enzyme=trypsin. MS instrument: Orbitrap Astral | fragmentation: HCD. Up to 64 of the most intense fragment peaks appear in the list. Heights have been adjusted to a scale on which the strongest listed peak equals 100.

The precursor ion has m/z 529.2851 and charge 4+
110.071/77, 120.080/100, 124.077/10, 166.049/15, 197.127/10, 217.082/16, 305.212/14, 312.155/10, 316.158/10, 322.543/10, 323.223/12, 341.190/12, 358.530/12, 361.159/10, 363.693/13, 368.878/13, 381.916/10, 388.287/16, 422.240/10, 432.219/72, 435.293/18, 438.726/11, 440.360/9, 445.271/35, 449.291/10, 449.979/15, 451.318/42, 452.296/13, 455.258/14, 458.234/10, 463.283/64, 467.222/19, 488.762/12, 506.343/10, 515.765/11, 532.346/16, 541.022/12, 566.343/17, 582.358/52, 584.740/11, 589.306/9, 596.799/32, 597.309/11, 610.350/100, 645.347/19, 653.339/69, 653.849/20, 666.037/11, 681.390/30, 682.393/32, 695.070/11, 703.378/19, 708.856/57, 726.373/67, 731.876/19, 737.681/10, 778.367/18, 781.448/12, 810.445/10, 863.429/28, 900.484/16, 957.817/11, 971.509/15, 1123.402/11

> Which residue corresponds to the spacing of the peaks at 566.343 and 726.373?
It works out to 160.030, which fits cysteine (C) with carbamidomethylation (residue mass 160.031).

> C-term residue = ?
K, that is, lysine.

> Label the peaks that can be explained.
b(3) 610.350
imm. F 120.080
imm. H 110.071
y(4)^2 432.219
y(8)^2 653.339
y(3) 726.373
b(2) 463.283
y(9)-NH3^2 708.856
a(3) 582.358
y(1) 451.318
b(2)-H2O 445.271
y(7)^2 596.799
b(4) 681.390
y(4) 863.429
int SELH 467.222
a(2) 435.293
y(2) 566.343
int SE 217.082
whole tag 305.212
y(3)^2 363.693
y(5)^2 488.762

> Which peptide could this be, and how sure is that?
[TMTpro]-GTFAQLSELHC[Carbamidomethyl]DK[TMTpro]
Estimated confidence: 0.99
Next best: none